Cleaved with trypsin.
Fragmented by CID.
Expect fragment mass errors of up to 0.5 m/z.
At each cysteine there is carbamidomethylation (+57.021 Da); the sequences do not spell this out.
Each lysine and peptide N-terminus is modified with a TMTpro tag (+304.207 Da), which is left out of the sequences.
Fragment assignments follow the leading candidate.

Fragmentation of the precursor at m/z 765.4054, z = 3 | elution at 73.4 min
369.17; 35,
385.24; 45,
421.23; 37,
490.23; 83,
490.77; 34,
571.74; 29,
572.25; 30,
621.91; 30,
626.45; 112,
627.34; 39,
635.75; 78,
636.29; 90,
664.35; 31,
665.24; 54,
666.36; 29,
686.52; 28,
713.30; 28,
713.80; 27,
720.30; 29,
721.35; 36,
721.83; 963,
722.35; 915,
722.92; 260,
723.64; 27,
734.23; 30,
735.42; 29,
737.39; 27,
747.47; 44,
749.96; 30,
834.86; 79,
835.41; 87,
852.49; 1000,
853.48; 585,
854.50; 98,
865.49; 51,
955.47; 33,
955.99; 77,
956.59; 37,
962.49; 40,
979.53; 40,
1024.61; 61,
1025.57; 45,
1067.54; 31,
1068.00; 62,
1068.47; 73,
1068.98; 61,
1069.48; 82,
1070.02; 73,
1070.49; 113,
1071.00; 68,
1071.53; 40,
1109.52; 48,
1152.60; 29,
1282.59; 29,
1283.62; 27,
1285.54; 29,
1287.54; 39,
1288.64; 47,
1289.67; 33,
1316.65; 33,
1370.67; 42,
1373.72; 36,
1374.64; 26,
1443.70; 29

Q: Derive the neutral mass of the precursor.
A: Using (m/z − 1.00728) × 3, the mass is 2293.194 Da.

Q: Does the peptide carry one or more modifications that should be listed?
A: No, none to report.

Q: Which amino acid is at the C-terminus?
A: R = arginine.

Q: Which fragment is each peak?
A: 385.24 [y3], 626.45 [y5], 852.49 [y7], 1024.61 [y9], 1152.60 [y10], 979.53 [b5], 490.23 [b5^2], 636.29 [b7^2], 664.35 [b8^2], 721.83 [b9^2], 955.47 [b13^2], 627.34 [y5 M+1], 853.48 [y7 M+1], 1025.57 [y9 M+1]

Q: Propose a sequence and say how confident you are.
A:
  RFEIEYQGDPELQPIR (prob. 0.99)

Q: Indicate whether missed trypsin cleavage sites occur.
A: 1 missed, following R1.

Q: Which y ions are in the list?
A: y3, y5, y7, y9 and y10.

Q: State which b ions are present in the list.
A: b5, b7, b8, b9 and b13.